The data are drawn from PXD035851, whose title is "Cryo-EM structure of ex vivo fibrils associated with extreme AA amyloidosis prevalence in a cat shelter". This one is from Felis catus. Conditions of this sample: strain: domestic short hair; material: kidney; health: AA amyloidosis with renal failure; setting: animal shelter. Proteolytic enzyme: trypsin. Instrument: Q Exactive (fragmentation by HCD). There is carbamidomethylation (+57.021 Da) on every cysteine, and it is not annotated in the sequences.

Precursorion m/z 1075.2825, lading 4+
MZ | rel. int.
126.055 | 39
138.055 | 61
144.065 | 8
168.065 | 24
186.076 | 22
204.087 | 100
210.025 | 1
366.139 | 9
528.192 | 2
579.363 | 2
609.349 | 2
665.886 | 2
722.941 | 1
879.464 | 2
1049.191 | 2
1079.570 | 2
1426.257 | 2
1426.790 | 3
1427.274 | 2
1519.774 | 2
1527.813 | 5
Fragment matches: none made
Rank 1: unknown
Observed mass: 4297.101 Da